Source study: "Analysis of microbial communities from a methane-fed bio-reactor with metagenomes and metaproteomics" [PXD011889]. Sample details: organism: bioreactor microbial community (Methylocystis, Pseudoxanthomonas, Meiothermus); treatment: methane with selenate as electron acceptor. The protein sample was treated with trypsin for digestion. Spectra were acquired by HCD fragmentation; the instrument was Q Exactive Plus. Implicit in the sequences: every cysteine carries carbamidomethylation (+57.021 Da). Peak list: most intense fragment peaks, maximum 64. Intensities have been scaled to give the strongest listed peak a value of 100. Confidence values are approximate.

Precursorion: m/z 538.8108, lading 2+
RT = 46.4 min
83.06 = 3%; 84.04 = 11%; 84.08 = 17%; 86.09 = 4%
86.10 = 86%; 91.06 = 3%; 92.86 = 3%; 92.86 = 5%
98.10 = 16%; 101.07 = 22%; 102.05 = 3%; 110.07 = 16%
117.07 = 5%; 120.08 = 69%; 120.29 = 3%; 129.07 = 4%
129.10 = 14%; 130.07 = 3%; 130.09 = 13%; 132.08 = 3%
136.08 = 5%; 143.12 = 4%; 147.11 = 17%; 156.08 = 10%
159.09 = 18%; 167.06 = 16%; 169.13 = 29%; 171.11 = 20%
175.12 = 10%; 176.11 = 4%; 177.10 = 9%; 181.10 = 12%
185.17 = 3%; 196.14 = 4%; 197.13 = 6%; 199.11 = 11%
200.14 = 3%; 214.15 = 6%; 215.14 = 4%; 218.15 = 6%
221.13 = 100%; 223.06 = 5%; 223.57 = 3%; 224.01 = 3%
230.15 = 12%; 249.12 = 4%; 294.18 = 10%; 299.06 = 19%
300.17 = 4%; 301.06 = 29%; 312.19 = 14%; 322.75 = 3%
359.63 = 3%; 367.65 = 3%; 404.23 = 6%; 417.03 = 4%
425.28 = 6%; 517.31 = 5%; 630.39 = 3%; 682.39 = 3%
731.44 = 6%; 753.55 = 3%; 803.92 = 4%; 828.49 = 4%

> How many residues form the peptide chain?
9 residues long.

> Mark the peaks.
147.11 y1 +K; 218.15 y2 +A; 404.23 y3 +W; 517.31 y4 +L; 630.39 y5 +L; 731.44 y6 +T; 828.49 y7 +P; 249.12 b2 +TF; 129.10 y1-H2O; 130.09 y1-NH3; 200.14 y2-H2O; 221.13 a2; 171.11 PT-CO internal; 181.10 PT-H2O internal; 197.13 TL-H2O internal; 199.11 PT internal; 215.14 TL internal; 294.18 PTL-H2O internal; 300.17 LW internal; 312.19 PTL internal; 425.28 PTLL internal; 682.39 PTLLWA internal; 84.08 imm K-NH3; 86.10 imm L/I; 120.08 imm F; 159.09 imm W

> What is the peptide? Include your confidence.
TFPTLLWAK 99%

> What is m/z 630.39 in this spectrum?
m/z 630.39 is identified as y5, representing the last 5 residues (LLWAK), charge 1+.

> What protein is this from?
LemA family protein (LMG27198_11350, A0A9W6GSA1, Methylocystis echinoides), residues 164 to 172; the same sequence is also encoded elsewhere (other genes: 2).

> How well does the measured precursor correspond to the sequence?
The calculated m/z is 538.8106, so the error is +0.4 ppm.